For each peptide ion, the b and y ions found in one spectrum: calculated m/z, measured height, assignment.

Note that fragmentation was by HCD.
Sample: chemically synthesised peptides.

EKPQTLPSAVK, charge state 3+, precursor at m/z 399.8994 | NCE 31
<pre>
{147.113, 140} "y1+"
{246.181, 92} "y2+"
{251.155, 354} "y5++"
{258.145, 38} "b2+"
{292.656, 8} "b5++"
{307.697, 8} "y6++"
{355.198, 197} "b3+"
{397.724, 2} "b7++"
{404.250, 166} "y4+"
{470.777, 6} "y9++"
{483.256, 26} "b4+"
{501.303, 1000} "y5+"
{526.293, 8} "b10++"
{534.824, 5} "y10++"
{584.304, 129} "b5+"
{614.387, 25} "y6+"
{697.388, 13} "b6+"
{715.435, 9} "y7+"
{794.441, 1} "b7+"
{881.473, 1} "b8+"
{940.546, 1} "y9+"
</pre>

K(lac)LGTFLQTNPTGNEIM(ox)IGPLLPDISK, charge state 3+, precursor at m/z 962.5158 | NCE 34
<pre>
{147.113, 423} "y1+"
{314.207, 201} "b2+"
{371.229, 113} "b3+"
{472.277, 96} "b4+"
{672.393, 134} "y6+"
{939.551, 1000} "y9+"
{1052.635, 273} "y10+"
{1075.578, 113} "b9+"
</pre>

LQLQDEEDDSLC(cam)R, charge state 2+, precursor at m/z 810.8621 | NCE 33
<pre>
{175.119, 131} "y1+"
{242.150, 1000} "b2+"
{335.150, 67} "y2+"
{355.234, 81} "b3+"
{448.234, 22} "y3+"
{535.266, 297} "y4+"
{650.293, 194} "y5+"
{765.320, 161} "y6+"
{894.362, 249} "y7+"
{1023.405, 278} "y8+"
{1138.432, 564} "y9+"
{1266.490, 276} "y10+"
{1379.574, 610} "y11+"
</pre>

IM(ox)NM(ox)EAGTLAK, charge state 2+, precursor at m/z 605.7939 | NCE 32
<pre>
{147.113, 732} "y1+"
{218.150, 1000} "y2+"
{261.127, 220} "b2+"
{331.234, 89} "y3+"
{375.170, 76} "b3+"
{418.713, 22} "y8++"
{432.282, 28} "y4+"
{475.734, 12} "y9++"
{489.303, 164} "y5+"
{522.205, 41} "b4+"
{549.252, 250} "y10++"
{560.340, 299} "y6+"
{651.248, 12} "b5+"
{689.383, 297} "y7+"
{779.306, 15} "b7+"
{836.418, 178} "y8+"
{950.461, 439} "y9+"
{1097.497, 89} "y10+"
</pre>

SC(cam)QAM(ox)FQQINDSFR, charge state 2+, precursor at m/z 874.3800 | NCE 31
<pre>
{175.119, 1000} "y1+"
{322.187, 184} "y2+"
{409.219, 684} "y3+"
{440.220, 63} "y7++"
{504.249, 43} "y8++"
{524.246, 401} "y4+"
{594.201, 53} "b5+"
{638.289, 521} "y5+"
{651.301, 58} "y10++"
{686.819, 40} "y11++"
{751.373, 605} "y6+"
{879.432, 413} "y7+"
{1007.490, 489} "y8+"
{1110.471, 18} "b9+"
{1154.559, 488} "y9+"
{1301.594, 423} "y10+"
{1372.631, 157} "y11+"
{1500.690, 41} "y12+"
</pre>

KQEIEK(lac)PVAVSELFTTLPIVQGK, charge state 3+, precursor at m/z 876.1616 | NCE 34
<pre>
{147.113, 315} "y1+"
{204.134, 167} "y2+"
{332.193, 234} "y3+"
{386.203, 90} "b3+"
{431.261, 321} "y4+"
{463.253, 103} "b7++"
{499.287, 131} "b4+"
{512.787, 160} "b8++"
{548.306, 229} "b9++"
{628.330, 149} "b5+"
{641.356, 123} "b11++"
{641.398, 1000} "y6+"
{754.482, 175} "y7+"
{828.446, 620} "b6+"
{855.530, 329} "y8+"
{956.578, 261} "y9+"
{1024.567, 200} "b8+"
{1095.604, 140} "b9+"
{1103.646, 266} "y10+"
{1194.673, 157} "b10+"
{1410.747, 185} "b12+"
</pre>

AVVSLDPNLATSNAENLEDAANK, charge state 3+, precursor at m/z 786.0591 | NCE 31
<pre>
{147.113, 423} "y1+"
{171.113, 872} "b2+"
{202.119, 773} "y4++"
{261.156, 427} "y2+"
{270.181, 262} "b3+"
{332.193, 149} "y3+"
{357.213, 1000} "b4+"
{403.230, 74} "y4+"
{470.297, 50} "b5+"
{518.257, 318} "y5+"
{585.324, 189} "b6+"
{594.778, 90} "y11++"
{647.299, 273} "y6+"
{760.384, 195} "y7+"
{796.420, 22} "b8+"
{886.427, 169} "y17++"
{909.504, 65} "b9+"
{1003.469, 279} "y9+"
{1074.506, 147} "y10+"
{1168.621, 60} "b12+"
{1275.581, 295} "y12+"
{1376.629, 31} "y13+"
{1709.870, 28} "b17+"
</pre>

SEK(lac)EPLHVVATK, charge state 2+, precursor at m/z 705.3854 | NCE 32
<pre>
{147.113, 425} "y1+"
{217.082, 246} "b2+"
{248.160, 183} "y2+"
{319.198, 240} "y3+"
{417.198, 667} "b3+"
{418.266, 133} "y4+"
{432.769, 98} "y8++"
{447.222, 71} "b7++"
{496.756, 5} "b8++"
{517.334, 135} "y5+"
{546.241, 161} "b4+"
{597.348, 264} "y10++"
{632.333, 14} "b11++"
{643.293, 7} "b5+"
{654.393, 86} "y6+"
{661.869, 7} "y11++"
{756.377, 21} "b6+"
{767.477, 78} "y7+"
{864.530, 1000} "y8+"
{992.505, 120} "b8+"
{993.573, 244} "y9+"
{1091.573, 49} "b9+"
{1162.610, 73} "b10+"
{1193.689, 177} "y10+"
{1263.658, 44} "b11+"
</pre>

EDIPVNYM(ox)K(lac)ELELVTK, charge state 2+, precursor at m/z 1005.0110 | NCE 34
<pre>
{147.113, 792} "y1+"
{245.077, 956} "b2+"
{248.160, 737} "y2+"
{347.229, 584} "y3+"
{358.161, 340} "b3+"
{881.434, 1000} "b14++"
{1031.598, 427} "y8+"
{1455.740, 585} "y11+"
</pre>

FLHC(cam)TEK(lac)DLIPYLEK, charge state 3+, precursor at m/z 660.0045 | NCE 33
<pre>
{147.113, 112} "y1+"
{261.160, 16} "b2+"
{276.155, 98} "y2+"
{279.628, 7} "b4++"
{325.181, 132} "y5++"
{381.723, 10} "y6++"
{389.239, 197} "y3+"
{398.219, 138} "b3+"
{552.303, 111} "y4+"
{649.356, 1000} "y5+"
{660.358, 27} "y10++"
{762.440, 187} "y6+"
{875.524, 54} "y7+"
{990.551, 100} "y8+"
{1190.667, 15} "y9+"
</pre>

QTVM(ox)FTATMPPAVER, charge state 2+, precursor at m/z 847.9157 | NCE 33
<pre>
{175.119, 845} "y1+"
{304.162, 112} "y2+"
{403.230, 87} "y3+"
{668.373, 1000} "y6+"
{799.413, 142} "y7+"
{900.461, 331} "y8+"
{971.498, 338} "y9+"
{1072.546, 222} "y10+"
{1219.614, 118} "y11+"
</pre>